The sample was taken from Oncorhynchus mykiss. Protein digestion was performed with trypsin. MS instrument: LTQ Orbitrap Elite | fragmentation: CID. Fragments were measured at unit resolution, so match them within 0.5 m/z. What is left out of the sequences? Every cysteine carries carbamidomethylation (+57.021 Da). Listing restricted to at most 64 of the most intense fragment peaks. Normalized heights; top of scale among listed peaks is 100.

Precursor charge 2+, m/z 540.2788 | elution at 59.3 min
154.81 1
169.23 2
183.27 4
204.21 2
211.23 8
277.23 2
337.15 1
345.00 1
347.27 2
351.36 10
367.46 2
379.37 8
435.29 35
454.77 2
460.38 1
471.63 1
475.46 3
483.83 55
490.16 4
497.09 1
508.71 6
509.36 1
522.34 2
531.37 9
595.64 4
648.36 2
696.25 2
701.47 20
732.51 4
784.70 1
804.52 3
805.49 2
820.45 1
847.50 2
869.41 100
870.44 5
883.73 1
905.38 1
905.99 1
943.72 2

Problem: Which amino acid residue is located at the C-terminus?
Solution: R, that is, arginine.

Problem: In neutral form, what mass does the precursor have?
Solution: 1078.543 Da; that is (m/z − 1.00728) times 2.

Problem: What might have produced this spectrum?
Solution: LPPAPENADR
Chance of being right: 99%
Alternative assignments: -

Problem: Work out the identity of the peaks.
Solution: 183.27 -> a2, 211.23 -> b2, 351.36 -> a4 or y6++, 379.37 -> b4, 435.29 -> y8++, 475.46 -> y4, 483.83 -> y9++, 531.37 -> p-H2O++, 701.47 -> y6, 869.41 -> y8, 870.44 -> y8 M+1

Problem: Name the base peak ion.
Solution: Assignment for m/z 869.41: y8, i.e. the last 8 residues (PAPENADR), charge 1+.

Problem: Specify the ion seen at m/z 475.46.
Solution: The ion y4 gives the peak at m/z 475.46; it corresponds to the last 4 residues (NADR), charge 1+.